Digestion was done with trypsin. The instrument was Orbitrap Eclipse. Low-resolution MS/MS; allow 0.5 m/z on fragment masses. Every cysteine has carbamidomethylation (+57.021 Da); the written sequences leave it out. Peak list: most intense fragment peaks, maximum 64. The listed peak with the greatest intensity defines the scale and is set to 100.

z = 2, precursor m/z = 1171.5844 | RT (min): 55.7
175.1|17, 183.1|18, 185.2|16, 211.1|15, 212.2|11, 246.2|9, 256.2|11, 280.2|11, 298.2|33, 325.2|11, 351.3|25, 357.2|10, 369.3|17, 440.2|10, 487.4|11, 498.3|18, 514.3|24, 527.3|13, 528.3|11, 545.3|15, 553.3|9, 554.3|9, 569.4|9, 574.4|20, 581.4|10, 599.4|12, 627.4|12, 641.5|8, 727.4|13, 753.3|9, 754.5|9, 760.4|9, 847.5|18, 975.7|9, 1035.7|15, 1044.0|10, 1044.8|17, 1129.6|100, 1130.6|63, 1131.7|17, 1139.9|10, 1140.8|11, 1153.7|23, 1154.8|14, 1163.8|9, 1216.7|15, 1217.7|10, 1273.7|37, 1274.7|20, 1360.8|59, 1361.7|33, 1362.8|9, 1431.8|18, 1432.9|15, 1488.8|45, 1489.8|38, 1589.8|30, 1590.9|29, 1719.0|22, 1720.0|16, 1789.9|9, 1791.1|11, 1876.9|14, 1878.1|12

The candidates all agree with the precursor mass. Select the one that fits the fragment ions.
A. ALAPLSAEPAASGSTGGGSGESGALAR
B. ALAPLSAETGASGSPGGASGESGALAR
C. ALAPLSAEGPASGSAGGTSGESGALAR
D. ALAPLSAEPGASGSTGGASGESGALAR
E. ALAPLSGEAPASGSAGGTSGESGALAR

Candidate B: ALAPLSAETGASGSPGGASGESGALAR. The counts of b and y ions that match are 15 for A, 22 for B, 15 for C, 16 for D and 12 for E.

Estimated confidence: firm
Explained peaks: y1 (175.1), b2 (185.2), y2 (246.2), b3 (256.2), a4 (325.2), y5 (487.4), b6 (553.3), y6 (574.4), y8 (760.4), y9 (847.5), y11 (975.7), y24++ (1044.0), y13 (1129.6), y13 isotope (1130.6), y14 (1216.7), y14 isotope (1217.7), y15 (1273.7), y15 isotope (1274.7), y16 (1360.8), y16 isotope (1361.7), y17 (1431.8), y17 isotope (1432.9), y18 (1488.8), y18 isotope (1489.8), y19 (1589.8), y19 isotope (1590.9), y20 (1719.0), y20 isotope (1720.0), y21 (1789.9), y21 isotope (1791.1), y22 (1876.9), y22 isotope (1878.1)